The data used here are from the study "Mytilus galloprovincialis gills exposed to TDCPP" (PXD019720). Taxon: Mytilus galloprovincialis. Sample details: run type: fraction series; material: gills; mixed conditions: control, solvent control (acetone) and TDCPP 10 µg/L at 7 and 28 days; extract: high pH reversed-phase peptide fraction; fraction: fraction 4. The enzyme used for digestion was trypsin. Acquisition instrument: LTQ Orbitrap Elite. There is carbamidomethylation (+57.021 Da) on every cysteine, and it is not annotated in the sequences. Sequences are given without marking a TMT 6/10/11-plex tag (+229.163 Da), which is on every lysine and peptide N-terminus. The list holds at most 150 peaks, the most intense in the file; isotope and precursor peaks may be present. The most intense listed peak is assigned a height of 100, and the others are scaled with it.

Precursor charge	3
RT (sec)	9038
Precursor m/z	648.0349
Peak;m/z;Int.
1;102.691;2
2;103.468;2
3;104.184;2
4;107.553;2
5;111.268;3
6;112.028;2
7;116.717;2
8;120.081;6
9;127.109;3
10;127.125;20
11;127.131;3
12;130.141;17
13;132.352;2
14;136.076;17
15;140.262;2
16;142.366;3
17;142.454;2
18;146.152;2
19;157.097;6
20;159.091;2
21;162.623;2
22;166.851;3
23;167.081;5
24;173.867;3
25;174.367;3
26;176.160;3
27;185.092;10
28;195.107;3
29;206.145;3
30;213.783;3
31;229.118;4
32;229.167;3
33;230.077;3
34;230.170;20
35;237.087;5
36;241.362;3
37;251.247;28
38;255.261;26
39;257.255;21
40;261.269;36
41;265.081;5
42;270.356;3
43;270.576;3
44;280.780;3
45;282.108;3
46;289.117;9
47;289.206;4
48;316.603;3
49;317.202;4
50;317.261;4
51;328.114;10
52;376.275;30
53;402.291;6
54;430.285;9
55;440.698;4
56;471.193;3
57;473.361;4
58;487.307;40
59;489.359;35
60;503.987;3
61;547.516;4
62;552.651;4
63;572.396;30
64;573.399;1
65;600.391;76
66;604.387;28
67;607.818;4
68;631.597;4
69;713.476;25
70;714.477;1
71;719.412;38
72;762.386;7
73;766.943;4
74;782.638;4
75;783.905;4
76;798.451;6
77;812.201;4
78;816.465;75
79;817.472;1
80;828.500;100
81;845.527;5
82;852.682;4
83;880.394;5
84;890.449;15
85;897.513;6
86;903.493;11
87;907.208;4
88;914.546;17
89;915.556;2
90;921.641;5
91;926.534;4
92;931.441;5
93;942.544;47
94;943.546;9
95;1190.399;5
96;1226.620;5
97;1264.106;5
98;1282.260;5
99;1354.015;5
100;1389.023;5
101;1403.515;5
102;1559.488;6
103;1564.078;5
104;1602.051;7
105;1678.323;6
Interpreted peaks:
ion	m/z
reporter	127.125
reporter	127.131
reporter	130.141
int(PS-CO)	157.097
int(PS-H2O)	167.081
int(PS)	185.092
int(LD)	229.118
int(DN)	230.077
intact tag	230.170
a1+	289.206
b1+	317.202
int(PDD)	328.114
y1+	376.275
a2+	402.291
b2+	430.285
b3+	487.307
y2+	489.359
a4+	572.396
a4+ isotope	573.399
b4+	600.391
y3+	604.387
b5+	713.476
b5+ isotope	714.477
y4+	719.412
y5-H2O+	798.451
y5+	816.465
y5+ isotope	817.472
b6+	828.500
y6+	903.493
a7+	914.546
a7+ isotope	915.556
b7+	942.544
b7+ isotope	943.546
Shortlist:
* SLGLLDNPSPDDIK (confidence 99%)
Modified residues: only the fixed ones; Precursor mass error: +0.2 ppm; Precursor neutral mass: 1941.083 Da